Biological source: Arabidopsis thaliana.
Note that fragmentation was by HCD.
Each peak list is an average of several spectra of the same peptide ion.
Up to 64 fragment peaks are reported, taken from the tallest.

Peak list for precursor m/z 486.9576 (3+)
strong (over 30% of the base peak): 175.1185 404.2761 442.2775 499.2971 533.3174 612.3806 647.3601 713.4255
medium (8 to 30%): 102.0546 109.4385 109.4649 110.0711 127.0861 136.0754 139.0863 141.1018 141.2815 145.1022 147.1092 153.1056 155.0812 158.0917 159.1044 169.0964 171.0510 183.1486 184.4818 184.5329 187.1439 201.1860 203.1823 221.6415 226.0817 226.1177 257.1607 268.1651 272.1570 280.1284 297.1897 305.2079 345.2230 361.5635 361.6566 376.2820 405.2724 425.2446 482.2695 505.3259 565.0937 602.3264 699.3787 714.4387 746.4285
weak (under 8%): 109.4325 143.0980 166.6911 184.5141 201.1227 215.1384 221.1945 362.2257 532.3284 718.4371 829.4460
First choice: (itraq8)-VENVTLGPAVR
Posterior probability: 99%
Other contenders: none
Intensity explained: 73%; Bond coverage: 9 of 10; Protein match: Small ribosomal subunit protein uS11x (RPS14C, P42036); Protein positions: 11-21; Taxon: Arabidopsis thaliana
Fragment matches: 102.0546 -> imm. E | 127.0861 -> int(GP-CO) | 141.1018 -> int(PA-CO) | 155.0812 -> int(GP) | 158.0917 -> y1-NH3 | 169.0964 -> int(PA) | 175.1185 -> y1 | 187.1439 -> int(TL-CO) | 201.1227 -> int(VT) | 215.1384 -> int(TL) | 221.6415 -> y4 2+ | 226.1177 -> int(GPA) | 257.1607 -> y2-NH3 | 268.1651 -> int(LGP) | 272.1570 -> int(TLG) | 305.2079 -> cleaved tag | 345.2230 -> y3 | 376.2820 -> a1 | 404.2761 -> b1 | 405.2724 -> b1 iso1 | 425.2446 -> y4-NH3 | 442.2775 -> y4 | 482.2695 -> y5-NH3 | 499.2971 -> y5 | 505.3259 -> a2 | 533.3174 -> b2 | 612.3806 -> y6 | 647.3601 -> b3 | 713.4255 -> y7 | 714.4387 -> y7 iso1 | 718.4371 -> a4 | 746.4285 -> b4